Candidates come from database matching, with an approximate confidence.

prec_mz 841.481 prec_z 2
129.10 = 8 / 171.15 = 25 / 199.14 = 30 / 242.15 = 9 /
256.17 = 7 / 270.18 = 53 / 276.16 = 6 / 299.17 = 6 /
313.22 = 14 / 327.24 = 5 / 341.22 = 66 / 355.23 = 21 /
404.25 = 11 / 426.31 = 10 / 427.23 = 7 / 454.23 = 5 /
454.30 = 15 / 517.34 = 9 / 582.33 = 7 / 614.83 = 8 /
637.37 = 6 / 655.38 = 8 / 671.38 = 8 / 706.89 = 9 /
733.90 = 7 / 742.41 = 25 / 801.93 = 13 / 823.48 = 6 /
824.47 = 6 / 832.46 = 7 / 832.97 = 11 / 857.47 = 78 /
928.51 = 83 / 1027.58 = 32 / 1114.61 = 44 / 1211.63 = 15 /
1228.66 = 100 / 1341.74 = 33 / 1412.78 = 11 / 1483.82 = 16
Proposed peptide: VVAAINSVAPNELKEK
Confidence in the match: 99%
Competing matches: nothing close
Mods: none
Elemental formula: C74H128N20O24
Intensity explained: 95%
Bond coverage: 11 of 15
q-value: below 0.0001
Organism: Methanococcus maripaludis
Residues the ladder does not order: P10-E12, E15-K16
Peaks accounted for: 129.10 [y1-H2O]; 171.15 [a2]; 199.14 [b2]; 242.15 [VAA internal]; 256.17 [AAI internal]; 270.18 [b3]; 276.16 [y2]; 299.17 [AIN internal]; 313.22 [a4]; 341.22 [b4]; 355.23 [VAAI internal]; 404.25 [y3]; 426.31 [a5]; 454.23 [PNEL internal]; 454.30 [b5]; 517.34 [y4]; 582.33 [PNELK internal]; 614.83 [y11 2+]; 637.37 [b7-H2O]; 655.38 [b7]; 671.38 [y12 2+]; 706.89 [y13 2+]; 733.90 [y14-NH3 2+]; 742.41 [y14 2+]; 832.97 [p-NH3 2+]; 857.47 [y7]; 928.51 [y8]; 1027.58 [y9]; 1114.61 [y10]; 1211.63 [y11-NH3]; 1228.66 [y11]; 1341.74 [y12]; 1412.78 [y13]; 1483.82 [y14]

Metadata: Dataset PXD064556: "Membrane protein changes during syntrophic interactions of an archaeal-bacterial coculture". Species in the dataset: Nitratidesulfovibrio vulgaris str. Hildenborough and Methanococcus maripaludis S2. Conditions of this sample: treatment: monoculture; material: whole cells; medium: CCMA medium, anaerobic, 37 °C; time: stationary phase. Enzyme: trypsin. Note that the data were acquired on Orbitrap Exploris 480 with HCD fragmentation.